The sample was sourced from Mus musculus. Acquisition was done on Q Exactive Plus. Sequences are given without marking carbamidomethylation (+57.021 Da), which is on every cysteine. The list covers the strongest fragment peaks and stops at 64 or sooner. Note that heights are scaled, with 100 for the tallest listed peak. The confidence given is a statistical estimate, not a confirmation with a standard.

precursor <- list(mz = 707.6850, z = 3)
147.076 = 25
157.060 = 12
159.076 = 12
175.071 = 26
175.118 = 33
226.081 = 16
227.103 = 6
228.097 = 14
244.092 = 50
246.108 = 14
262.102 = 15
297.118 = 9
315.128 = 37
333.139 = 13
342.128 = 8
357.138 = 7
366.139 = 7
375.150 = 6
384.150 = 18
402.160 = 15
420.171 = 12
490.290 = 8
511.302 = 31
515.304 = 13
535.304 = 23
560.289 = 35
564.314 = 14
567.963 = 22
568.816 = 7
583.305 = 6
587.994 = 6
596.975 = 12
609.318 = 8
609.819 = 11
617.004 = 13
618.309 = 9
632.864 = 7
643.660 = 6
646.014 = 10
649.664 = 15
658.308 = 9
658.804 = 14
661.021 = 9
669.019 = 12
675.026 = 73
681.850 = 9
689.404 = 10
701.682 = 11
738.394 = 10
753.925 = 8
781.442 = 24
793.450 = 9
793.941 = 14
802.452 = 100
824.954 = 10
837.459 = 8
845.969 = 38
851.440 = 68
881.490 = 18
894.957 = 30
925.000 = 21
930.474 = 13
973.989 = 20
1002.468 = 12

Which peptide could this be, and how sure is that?
SSSASPELKDGLPRT(+79.97)PSRR (fairly high, 85%); alternatively SSSASPELKDGLPRTPS(+79.97)RR (very low, 10%)
Same sequence; the site is what is uncertain.

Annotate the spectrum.
175.118 is y1 +R, 515.304 is y4 +PSR, 560.289 is y9²⁺, 681.850 is y11²⁺ +KD, 738.394 is y12²⁺ +L, 851.440 is y14²⁺ +PE, 894.957 is y15²⁺ +S, 930.474 is y16²⁺ +A, 649.664 is y17³⁺ +S, 175.071 is b2 +SS, 262.102 is b3 +S, 333.139 is b4 +A, 420.171 is b5 +S, 1002.468 is b10, 511.302 is y9-H3PO4²⁺, 568.816 is y10-H3PO4²⁺, 632.864 is y11-H3PO4²⁺, 689.404 is y12-H3PO4²⁺, 753.925 is y13-H3PO4²⁺, 802.452 is y14-H3PO4²⁺, 845.969 is y15-H3PO4²⁺, 881.490 is y16-H3PO4²⁺, 157.060 is b2-H2O, 244.092 is b3-H2O, 315.128 is b4-H2O, 402.160 is b5-H2O, 147.076 is a2, 675.026 is precursor-H3PO4³⁺, 701.682 is precursor-H2O³⁺, 159.076 is internal SA, 227.103 is internal PE, 228.097 is internal SSA-H2O, 246.108 is internal SSA, 583.305 is internal PELKD